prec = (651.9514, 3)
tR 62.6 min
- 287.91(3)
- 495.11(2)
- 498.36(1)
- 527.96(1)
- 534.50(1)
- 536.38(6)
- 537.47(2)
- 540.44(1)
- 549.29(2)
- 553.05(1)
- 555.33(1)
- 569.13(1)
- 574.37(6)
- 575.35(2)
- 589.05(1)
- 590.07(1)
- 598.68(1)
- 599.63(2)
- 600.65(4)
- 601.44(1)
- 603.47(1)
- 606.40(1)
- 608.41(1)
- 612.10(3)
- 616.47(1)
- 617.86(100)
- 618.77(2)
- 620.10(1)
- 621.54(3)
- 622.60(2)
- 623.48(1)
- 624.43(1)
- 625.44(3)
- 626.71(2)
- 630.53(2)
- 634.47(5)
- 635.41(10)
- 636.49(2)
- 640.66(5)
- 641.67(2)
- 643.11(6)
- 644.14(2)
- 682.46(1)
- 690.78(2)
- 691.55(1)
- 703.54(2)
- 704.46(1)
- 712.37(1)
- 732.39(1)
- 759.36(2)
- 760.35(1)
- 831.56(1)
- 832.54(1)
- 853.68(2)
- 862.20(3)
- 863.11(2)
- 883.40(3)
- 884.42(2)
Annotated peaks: 287.91 is y4^2, 536.38 is y9^2, 549.29 is b5, 574.37 is y4, 575.35 is y4 M+1, 617.86 is b12-H2O^2, 759.36 is y6, 760.35 is y6 M+1, 862.20 is y15^2, 883.40 is b8, 884.42 is b8 M+1
Possible peptides:
1. C[+57.0215]APGYYGNPSQGQPC[+71.0371]QR	0.35

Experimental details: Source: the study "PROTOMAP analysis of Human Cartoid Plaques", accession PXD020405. The origin of the sample is Homo sapiens. Conditions of this sample: material: carotid atherosclerotic plaque tissue; clinical group: carotid atherosclerosis; method: SDS-PAGE in-gel tryptic digest, label-free LC-MS/MS; fraction: gel band 1. The peptides come from proteins digested with trypsin. Peptide fragmentation: CID. Expect fragment mass errors of up to 0.5 m/z.